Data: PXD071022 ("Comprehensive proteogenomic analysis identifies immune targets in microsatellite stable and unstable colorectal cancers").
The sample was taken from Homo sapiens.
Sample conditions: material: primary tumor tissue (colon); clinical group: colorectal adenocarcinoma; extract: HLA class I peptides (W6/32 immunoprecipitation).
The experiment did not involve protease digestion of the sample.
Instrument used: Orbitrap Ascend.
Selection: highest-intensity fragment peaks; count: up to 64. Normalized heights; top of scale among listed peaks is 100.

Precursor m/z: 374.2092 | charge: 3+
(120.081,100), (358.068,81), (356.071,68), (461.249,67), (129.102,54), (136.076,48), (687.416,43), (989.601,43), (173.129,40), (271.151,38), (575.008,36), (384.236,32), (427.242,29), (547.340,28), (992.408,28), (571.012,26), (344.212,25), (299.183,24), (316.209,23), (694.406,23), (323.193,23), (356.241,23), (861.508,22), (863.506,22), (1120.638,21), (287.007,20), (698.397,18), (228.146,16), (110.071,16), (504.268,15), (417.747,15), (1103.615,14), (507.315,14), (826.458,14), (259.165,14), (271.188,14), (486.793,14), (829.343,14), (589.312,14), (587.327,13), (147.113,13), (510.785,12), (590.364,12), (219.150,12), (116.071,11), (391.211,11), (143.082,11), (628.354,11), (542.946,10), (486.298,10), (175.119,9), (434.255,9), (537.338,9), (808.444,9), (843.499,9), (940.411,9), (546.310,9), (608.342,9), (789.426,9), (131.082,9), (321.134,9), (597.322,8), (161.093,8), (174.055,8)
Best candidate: RNIEGKQYL
Posterior probability: 90%
Alternatives: none close
Mods: none
Calculated monoisotopic mass: 1119.6037 Da
Share of listed intensity explained: 13%
Bond coverage: 5 of 8
Protein match: Interferon regulatory factor 2 (IRF2, P14316)
Residues whose order the peaks leave open: R1-N2, G5-K6, Y8-L9
Explained peaks: 136.08 is imm. Y; 271.15 is b2; 384.24 is b3; 356.24 is a3; 698.40 is b6; 826.46 is b7; 808.44 is b7-H2O; 608.34 is y5